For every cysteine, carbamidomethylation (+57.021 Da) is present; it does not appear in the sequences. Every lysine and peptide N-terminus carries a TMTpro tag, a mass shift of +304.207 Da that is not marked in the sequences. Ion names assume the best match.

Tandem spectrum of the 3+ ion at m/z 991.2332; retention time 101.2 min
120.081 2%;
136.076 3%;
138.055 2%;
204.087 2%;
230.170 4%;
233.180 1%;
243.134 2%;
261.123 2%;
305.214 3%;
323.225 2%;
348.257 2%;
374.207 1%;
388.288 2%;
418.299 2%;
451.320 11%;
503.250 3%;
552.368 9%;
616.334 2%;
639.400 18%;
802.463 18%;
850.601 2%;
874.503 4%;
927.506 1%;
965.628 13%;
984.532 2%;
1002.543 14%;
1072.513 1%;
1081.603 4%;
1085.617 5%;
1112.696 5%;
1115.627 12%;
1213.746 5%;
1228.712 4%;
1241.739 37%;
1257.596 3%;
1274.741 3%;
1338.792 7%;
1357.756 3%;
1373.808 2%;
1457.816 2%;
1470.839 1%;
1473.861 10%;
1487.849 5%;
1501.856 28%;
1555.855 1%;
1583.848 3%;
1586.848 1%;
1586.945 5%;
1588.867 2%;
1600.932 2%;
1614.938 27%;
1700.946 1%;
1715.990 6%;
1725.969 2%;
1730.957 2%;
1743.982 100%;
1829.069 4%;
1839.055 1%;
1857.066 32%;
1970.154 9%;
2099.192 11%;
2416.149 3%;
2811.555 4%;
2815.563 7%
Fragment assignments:
immonium F	120.081
immonium Y	136.076
int(LE)	243.134
int(PY)	261.123
whole tag	305.214
int(PYL)	374.207
b1	418.299
y1	451.320
int(EPYL)	503.250
y2	552.368
int(PYLEI)	616.334
y3	639.400
y4	802.463
b2	850.601
b3	965.628
y6-H2O	984.532
y6	1002.543
b13++	1085.617
b4	1112.696
y7	1115.627
a5	1213.746
y8	1228.712
b5	1241.739
b6	1338.792
y9	1357.756
y10	1470.839
a7	1473.861
b7	1501.856
a8	1586.945
b8	1614.938
a9	1715.990
b9-H2O	1725.969
y12	1730.957
b9	1743.982
a10	1829.069
b10-H2O	1839.055
b10	1857.066
b11	1970.154
b12	2099.192
Best match: LKDFEPYLEILEAYSTK
ID confidence: very high
Calculated mass: 2970.6776 Da | Mass error: +0.1 ppm | Protein match: Sphingosine-1-phosphate lyase 1 (Sgpl1, Q8CHN6) | Location: 9-25 | Taxon: Rattus norvegicus

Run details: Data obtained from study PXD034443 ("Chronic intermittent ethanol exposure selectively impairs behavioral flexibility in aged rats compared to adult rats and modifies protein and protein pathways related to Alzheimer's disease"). Taxonomy: Rattus norvegicus. Conditions of this sample: material: hippocampus; time: young adult (8 weeks old at start); tmt mix: ethanol gavage and water gavage rats; fraction: 13. The peptides result from digestion with trypsin. Run on Q Exactive HF.